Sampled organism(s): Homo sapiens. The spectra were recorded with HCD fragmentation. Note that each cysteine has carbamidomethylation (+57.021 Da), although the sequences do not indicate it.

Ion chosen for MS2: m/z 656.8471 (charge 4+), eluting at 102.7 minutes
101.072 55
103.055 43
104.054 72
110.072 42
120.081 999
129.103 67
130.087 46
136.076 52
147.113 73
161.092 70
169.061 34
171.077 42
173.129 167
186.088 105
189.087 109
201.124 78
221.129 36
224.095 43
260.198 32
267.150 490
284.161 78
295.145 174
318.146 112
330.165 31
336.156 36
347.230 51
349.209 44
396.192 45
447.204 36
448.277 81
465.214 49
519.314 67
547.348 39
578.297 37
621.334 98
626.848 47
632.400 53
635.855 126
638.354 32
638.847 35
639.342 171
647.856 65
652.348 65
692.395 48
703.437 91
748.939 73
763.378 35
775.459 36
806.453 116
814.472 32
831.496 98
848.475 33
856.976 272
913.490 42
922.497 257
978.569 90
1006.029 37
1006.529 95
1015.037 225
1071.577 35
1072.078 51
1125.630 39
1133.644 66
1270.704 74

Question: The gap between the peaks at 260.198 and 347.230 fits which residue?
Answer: Delta = 87.032; match: serine (S) (residue mass 87.032).

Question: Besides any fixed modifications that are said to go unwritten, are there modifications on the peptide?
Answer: None.

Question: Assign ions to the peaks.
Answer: {"y1": 147.113, "y2": 260.198, "y3": 347.230, "y4": 448.277, "y5": 547.348, "y7": 775.459, "y10": 1133.644, "y11": 1270.704, "y11++": 635.855, "y12++": 692.395, "y13++": 748.939, "y14++": 806.453, "y15++": 856.976, "y16++": 922.497, "y18++": 1015.037, "y19++": 1071.577, "b2": 295.145, "b3": 396.192, "y1-H2O": 129.103, "y1-NH3": 130.087, "y11-H2O++": 626.848, "y16-H2O++": 913.490, "y18-H2O++": 1006.029, "y18-NH3++": 1006.529, "b4-H2O": 465.214, "b5-H2O": 578.297, "b7-H2O": 763.378, "a2": 267.150, "parent-H2O++++": 652.348, "int TS-CO": 161.092, "int TS-H2O": 171.077, "int SI-CO": 173.129, "int GQ": 186.088, "int TS": 189.087, "int SI": 201.124, "int FTS-H2O": 318.146, "int TDL": 330.165, "int FTS": 336.156, "immonium Q": 101.072, "immonium M": 104.054, "immonium H": 110.072, "immonium F": 120.081, "y19++ M+1": 1072.078}

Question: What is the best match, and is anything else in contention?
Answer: FFTSIGQMTDLIHTEKDLVTSLK (secure, 99%)

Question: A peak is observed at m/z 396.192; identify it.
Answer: The ion observed at m/z 396.192 is b3. It represents the first 3 residues (FFT), charge 1+.

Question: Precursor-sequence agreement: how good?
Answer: Referenced to the computed m/z of 656.8465, the error is +1.0 ppm.

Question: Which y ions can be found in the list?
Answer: y1, y2, y3, y4, y5, y7, y10, y11, y12, y13, y14, y15, y16, y18 and y19.